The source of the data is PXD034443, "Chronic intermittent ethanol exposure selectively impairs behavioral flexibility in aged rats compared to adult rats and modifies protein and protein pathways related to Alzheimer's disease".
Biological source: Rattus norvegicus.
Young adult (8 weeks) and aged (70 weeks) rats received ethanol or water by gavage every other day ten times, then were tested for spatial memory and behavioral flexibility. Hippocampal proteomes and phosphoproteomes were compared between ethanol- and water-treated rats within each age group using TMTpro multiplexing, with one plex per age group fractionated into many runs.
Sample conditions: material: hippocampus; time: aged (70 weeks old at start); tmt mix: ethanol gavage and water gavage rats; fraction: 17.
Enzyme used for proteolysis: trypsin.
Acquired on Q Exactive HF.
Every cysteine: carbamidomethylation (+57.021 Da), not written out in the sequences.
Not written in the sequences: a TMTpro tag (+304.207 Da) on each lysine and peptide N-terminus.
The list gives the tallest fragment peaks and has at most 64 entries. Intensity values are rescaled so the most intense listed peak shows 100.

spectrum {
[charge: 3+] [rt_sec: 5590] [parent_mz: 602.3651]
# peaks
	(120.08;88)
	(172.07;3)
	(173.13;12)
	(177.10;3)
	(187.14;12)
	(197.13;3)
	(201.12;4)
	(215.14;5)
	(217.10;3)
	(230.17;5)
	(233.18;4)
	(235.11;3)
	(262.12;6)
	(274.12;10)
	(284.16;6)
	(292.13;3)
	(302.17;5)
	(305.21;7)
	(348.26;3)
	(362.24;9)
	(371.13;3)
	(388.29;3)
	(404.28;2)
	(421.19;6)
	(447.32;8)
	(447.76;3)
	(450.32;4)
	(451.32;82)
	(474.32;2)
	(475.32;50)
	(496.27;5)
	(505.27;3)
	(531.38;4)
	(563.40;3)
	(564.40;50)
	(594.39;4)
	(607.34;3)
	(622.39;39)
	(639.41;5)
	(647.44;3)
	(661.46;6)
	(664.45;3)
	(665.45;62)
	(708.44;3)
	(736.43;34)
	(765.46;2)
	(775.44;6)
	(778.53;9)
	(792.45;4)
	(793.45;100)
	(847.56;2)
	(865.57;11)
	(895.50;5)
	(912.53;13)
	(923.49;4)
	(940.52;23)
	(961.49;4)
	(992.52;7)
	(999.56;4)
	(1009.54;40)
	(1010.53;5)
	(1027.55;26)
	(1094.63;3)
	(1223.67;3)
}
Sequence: GIFNGFSITLK
Confidence: very high, 99%
Close rivals: none in contention
PTMs: only the fixed ones | Elemental formula: C73[13C]14H139N15[15N]4O21 | Error: -0.5 ppm | Share of listed intensity explained: 89% | Bonds covered: 10 of 10 | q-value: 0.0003 | From protein: Solute carrier family 25 member 3 (Slc25a3, P16036) | Residues: 96-106 | Organism: Rattus norvegicus | Precursor neutral mass: 1804.073 Da
What each peak is:
m/z 793.45: b5
m/z 120.08: imm(F)
m/z 451.32: y1
m/z 665.45: y3
m/z 564.40: y2
m/z 475.32: b2
m/z 1009.54: b7-H2O
m/z 622.39: b3
m/z 736.43: b4
m/z 1027.55: b7
m/z 940.52: b6
m/z 912.53: a6
m/z 173.13: int(SI-CO)
m/z 187.14: int(IT-CO)
m/z 865.57: y5
m/z 274.12: int(GFS-H2O)
m/z 778.53: y4
m/z 362.24: b1
m/z 447.32: a2
m/z 305.21: whole tag
m/z 262.12: int(FN)
m/z 284.16: int(SIT-H2O)
m/z 775.44: b5-H2O
m/z 215.14: int(IT)
m/z 302.17: int(SIT)
m/z 1010.53: b7-NH3
m/z 923.49: b6-NH3
m/z 999.56: a7
m/z 201.12: int(SI)
m/z 594.39: a3
m/z 172.07: int(NG)
m/z 217.10: int(FS-H2O)
m/z 1223.67: b9-H2O
m/z 708.44: a4
m/z 197.13: int(IT-H2O)
m/z 647.44: y3-H2O
m/z 235.11: int(FS)
m/z 292.13: int(GFS)
m/z 847.56: y5-H2O
m/z 765.46: a5